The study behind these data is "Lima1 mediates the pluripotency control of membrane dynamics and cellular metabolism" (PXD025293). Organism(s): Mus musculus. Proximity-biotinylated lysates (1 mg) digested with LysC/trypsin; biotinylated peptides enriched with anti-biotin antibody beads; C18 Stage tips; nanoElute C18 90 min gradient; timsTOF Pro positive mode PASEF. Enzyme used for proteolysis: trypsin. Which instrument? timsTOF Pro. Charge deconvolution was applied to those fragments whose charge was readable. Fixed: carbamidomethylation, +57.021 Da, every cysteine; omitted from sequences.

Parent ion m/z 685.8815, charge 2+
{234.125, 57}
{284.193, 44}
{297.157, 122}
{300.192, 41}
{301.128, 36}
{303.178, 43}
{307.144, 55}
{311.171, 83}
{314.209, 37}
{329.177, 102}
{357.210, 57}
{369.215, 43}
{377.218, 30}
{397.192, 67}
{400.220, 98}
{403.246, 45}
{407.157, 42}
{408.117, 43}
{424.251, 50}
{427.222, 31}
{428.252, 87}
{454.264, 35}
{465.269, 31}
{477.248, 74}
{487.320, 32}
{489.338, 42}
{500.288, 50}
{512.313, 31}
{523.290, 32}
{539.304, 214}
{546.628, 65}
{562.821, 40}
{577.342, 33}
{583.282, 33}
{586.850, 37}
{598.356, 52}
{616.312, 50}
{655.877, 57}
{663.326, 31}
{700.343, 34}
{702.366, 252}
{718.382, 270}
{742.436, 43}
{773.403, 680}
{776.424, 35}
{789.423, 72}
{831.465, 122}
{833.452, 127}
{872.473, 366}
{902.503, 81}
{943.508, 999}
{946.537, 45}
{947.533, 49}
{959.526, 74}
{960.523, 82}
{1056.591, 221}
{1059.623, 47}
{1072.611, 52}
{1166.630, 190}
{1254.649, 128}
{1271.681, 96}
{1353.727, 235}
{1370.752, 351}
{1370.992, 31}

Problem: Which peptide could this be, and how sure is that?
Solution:
1. VSQIAVAYHNIR | very strong, 99%

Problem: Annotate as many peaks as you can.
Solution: y8 (943.51), y6 (773.40), y7 (872.47), precursor (1370.75), y5 (702.37), y9 (1056.59), y4 (539.30), y11-NH3 (1254.65), b3-H2O (297.16), SQIA internal (400.22), y11 (1271.68), b4 (428.25), b6 (598.36), IAV internal (284.19), YH internal (301.13)

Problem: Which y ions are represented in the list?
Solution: y4, y5, y6, y7, y8, y9 and y11.

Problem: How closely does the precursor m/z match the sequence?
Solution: Calculated m/z 685.8806 implies an error of +1.3 ppm.

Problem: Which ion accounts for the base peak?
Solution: The identity of the m/z 943.508 peak is y8: the last 8 residues (AVAYHNIR), charge 1+.